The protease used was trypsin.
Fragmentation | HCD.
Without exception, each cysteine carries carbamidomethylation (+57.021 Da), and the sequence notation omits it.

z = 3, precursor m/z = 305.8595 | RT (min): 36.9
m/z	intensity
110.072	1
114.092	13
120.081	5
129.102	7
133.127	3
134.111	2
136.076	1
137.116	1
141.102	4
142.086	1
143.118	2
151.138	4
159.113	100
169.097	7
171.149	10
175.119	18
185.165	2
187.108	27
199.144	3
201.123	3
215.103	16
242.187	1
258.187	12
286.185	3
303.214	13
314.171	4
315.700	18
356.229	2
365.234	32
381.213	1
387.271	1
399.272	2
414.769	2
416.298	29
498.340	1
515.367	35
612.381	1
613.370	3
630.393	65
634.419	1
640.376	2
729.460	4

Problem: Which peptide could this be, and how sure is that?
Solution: SVVDVLKR
Posterior probability: 99%

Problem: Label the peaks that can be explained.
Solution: y1 at 175.119 | y2 at 303.214 | y3 at 416.298 | y4 at 515.367 | y4++ at 258.187 | y5 at 630.393 | y5++ at 315.700 | y6 at 729.460 | y6++ at 365.234 | y7++ at 414.769 | b2 at 187.108 | y2-NH3 at 286.185 | y3-NH3 at 399.272 | y4-NH3 at 498.340 | y5-H2O at 612.381 | y5-NH3 at 613.370 | y6-H2O++ at 356.229 | b2-H2O at 169.097 | a2 at 159.113 | internal VV-CO at 171.149 | internal VV at 199.144 | internal VD at 215.103 | internal LK at 242.187 | internal VVD at 314.171

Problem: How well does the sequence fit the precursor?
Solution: Error in ppm: +1.9 (calculated m/z 305.8589).

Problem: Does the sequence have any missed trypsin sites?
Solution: 1 missed: after K7.